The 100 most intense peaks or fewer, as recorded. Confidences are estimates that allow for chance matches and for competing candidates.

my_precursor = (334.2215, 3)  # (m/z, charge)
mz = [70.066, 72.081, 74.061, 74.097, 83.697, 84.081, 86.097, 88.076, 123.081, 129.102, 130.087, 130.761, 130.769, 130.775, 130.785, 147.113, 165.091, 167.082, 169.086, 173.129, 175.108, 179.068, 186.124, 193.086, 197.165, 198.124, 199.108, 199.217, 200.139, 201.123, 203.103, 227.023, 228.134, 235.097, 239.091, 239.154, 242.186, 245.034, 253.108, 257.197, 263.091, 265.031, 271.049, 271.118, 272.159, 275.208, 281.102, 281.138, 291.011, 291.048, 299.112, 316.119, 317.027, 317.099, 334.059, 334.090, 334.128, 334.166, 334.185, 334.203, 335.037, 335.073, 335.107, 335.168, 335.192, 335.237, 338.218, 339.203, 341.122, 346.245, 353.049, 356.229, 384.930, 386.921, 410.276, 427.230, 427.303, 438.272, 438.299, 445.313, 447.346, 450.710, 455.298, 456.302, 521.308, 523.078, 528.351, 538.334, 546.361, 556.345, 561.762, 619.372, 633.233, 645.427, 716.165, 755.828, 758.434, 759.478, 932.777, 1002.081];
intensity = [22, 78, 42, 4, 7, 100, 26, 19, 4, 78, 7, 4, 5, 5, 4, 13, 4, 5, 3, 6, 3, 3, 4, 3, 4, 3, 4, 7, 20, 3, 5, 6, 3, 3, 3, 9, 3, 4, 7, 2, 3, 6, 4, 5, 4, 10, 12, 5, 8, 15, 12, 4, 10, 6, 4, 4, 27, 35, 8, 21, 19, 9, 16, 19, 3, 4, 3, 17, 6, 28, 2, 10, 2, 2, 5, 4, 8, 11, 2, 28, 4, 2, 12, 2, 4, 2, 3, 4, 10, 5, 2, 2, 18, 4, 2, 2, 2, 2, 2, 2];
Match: KINVTVAKK
Match probability: 99%
PTMs: none | Chemical formula: C45H85N13O12 | Calculated monoisotopic mass: 999.6441 Da | Matched intensity: 50% | Backbone bonds with an ion: 7 of 8 | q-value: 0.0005 | Protein match: RNA-binding protein 28 (RBM28, Q9NW13) | Location: 72-80
Fragment assignments: 72.081: imm. V, 74.061: y1++, 84.081: imm. K-NH3, 86.097: imm. L/I, 129.102: y1-H2O+, 130.087: y1-NH3+, 147.113: y1+, 242.186: b2+, 257.197: y2-H2O+, 272.159: int TVA, 275.208: y2+, 338.218: b3-H2O+, 339.203: b3-NH3+, 346.245: y3+, 356.229: b3+, 427.303: y4-H2O+, 438.272: b4-NH3+, 445.313: y4+, 455.298: b4+, 456.302: b4+ M+1, 528.351: y5-H2O+, 538.334: b5-H2O+, 546.361: y5+, 556.345: b5+, 645.427: y6+, 759.478: y7+

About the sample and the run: Biological source: Homo sapiens. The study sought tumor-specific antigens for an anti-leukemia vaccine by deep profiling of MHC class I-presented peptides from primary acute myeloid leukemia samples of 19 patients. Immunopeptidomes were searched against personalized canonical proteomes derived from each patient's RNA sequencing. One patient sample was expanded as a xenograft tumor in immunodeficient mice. About 98 million thawed leukemic blasts were snap-frozen. MHC class I peptides were immunopurified and analysed by label-free LC-MS/MS on a Q Exactive HF, mostly in two technical replicates per sample. Sample conditions: material: leukemic blasts; clinical group: acute myeloid leukemia; extract: MHC class I peptides. The peptides were analyzed without enzymatic digestion. Instrument of acquisition: Q Exactive HF.